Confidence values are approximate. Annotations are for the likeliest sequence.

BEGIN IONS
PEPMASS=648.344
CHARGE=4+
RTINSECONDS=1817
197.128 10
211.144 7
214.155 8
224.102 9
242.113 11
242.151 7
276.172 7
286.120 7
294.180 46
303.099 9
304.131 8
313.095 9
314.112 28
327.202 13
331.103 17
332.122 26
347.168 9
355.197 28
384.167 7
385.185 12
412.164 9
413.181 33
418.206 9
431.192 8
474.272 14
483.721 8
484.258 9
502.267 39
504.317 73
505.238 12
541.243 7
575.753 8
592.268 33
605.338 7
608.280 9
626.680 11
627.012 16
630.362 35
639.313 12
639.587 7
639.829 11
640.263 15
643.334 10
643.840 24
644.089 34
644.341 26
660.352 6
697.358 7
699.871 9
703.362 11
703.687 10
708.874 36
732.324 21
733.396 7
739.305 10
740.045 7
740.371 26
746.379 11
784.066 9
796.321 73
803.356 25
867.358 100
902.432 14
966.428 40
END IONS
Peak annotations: 660.352 is y16+++, 703.362 is y17+++, 242.151 is b2+, 214.155 is a2+, 643.840 is prec-H2O++++, 644.089 is prec-NH3++++, 644.341 is prec-NH3++++ isotope
Peptide call: QLLQEQESVKQAHLRNEHFQK (0.60); alternatively something unlisted (0.40)

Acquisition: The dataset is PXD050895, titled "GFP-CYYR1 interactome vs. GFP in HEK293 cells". This one is from Homo sapiens. Recorded for this sample: strain: HEK293; material: cell lysate; extract: GFP-Trap affinity pull-down. Digested with trypsin. These are HCD spectra acquired on Q Exactive HF-X.